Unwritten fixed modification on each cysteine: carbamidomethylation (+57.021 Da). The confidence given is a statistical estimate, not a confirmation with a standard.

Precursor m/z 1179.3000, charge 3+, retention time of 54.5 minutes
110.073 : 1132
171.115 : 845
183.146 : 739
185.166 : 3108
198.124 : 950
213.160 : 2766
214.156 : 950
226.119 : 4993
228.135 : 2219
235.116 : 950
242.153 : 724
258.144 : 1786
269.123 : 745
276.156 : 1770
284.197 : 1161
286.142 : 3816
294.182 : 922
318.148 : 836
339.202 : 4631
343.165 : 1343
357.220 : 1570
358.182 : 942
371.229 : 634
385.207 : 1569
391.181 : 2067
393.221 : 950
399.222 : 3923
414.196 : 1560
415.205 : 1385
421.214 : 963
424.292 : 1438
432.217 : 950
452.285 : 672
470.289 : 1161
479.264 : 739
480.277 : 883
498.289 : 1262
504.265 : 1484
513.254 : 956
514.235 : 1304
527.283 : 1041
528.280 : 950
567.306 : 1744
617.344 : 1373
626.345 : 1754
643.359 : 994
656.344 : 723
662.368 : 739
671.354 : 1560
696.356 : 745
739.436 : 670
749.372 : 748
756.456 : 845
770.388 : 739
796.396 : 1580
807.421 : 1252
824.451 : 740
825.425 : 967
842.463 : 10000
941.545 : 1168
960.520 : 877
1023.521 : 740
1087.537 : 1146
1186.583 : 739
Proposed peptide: IVADVQIYSGLLHPGYPIM[Oxidation]GQLNVVPQLIDEK, very likely
Elemental formula: C162H259N39O47S
Precursor error: -0.4 ppm
Intensity explained: 66%
Bonds covered: 12 of 31
Measured neutral mass: 3534.878 Da
Order not fixed by the main ion series: I1-V2, Y8-V24, P26-Q27, E31-K32
Matched peaks:
mz,ion
842.463,y(7)
226.119,int(PQ)
339.202,int(PQL)
399.222,b(4)
286.142,int(VAD)
185.166,a(2)
213.160,b(2)
228.135,int(VQ)
391.181,y(3)
258.144,y(2)-H2O
276.156,y(2)
626.345,b(6)
385.207,int(VADV)
414.196,int(ADVQ)
504.265,y(4)
617.344,y(5)
498.289,b(5)
941.545,y(8)
284.197,b(3)
110.073,H immonium
825.425,y(7)-NH3
198.124,int(PQ-CO)
528.280,int(PGYPI)
358.182,int(PIM[Oxidation])
480.277,b(5)-H2O
960.520,b(18)-NH3++
318.148,int(IM[Oxidation]G)
696.356,int(PQLIDE)
824.451,y(7)-H2O
656.344,int(PIM[Oxidation]GQL)
452.285,int(PQLI)
739.436,b(7)
371.229,a(4)

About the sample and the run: Species of origin: Oryctolagus cuniculus cuniculus. Conditions of this sample: strain: paternal line R; material: spermatozoa. Cleaved with trypsin. Instrument = TripleTOF 5600.